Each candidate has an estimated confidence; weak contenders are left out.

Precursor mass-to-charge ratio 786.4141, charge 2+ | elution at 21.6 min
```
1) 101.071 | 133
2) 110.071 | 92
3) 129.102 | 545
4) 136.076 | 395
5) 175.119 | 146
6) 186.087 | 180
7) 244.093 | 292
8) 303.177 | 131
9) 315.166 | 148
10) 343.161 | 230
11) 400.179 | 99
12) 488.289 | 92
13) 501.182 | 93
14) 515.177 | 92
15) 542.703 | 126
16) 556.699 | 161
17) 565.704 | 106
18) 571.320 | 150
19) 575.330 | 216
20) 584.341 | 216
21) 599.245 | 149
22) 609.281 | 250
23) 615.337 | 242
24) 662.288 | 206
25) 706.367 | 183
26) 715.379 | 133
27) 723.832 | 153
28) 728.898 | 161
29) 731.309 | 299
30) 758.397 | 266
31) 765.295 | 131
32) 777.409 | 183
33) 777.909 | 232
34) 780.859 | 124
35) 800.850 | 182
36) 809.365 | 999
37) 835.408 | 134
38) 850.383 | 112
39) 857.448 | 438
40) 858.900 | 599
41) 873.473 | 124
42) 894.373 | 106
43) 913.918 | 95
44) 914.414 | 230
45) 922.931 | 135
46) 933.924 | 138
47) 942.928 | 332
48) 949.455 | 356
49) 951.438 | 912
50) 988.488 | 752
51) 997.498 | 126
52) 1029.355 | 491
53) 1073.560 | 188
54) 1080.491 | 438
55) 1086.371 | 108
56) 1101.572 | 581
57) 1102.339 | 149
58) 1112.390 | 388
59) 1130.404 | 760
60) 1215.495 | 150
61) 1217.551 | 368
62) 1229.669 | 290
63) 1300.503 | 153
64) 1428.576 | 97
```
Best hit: DAGVKIMGTQPEGIR, very high
Modified residues: none; Elemental formula: C66H114N20O22S; Theoretical neutral mass: 1570.8137 Da; Matched intensity: 27%; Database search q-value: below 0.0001; Observed mass: 1570.814 Da; Residues whose order the peaks leave open: A2-G3, G8-Q10, P11-I14
Matched peaks: 988.49 y9, 1101.57 y10, 857.45 y8, 244.09 b3, 1229.67 y11, 615.34 y11^2, 777.91 prec-17^2, 343.16 b4, 584.34 b6, 777.41 prec-18^2, 728.90 y14^2, 571.32 y5, 315.17 a4, 175.12 y1, 101.07 Imm-Q, 715.38 b7

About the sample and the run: Taxon: Akkermansia muciniphila ATCC BAA-835. Recorded for this sample: strain: MucT (ATCC BAA-835); material: cells; medium: basal medium; treatment: vehicle control; time: 21 h. Digestion protease: trypsin. Note that the data were acquired on Orbitrap Exploris 480 with HCD fragmentation.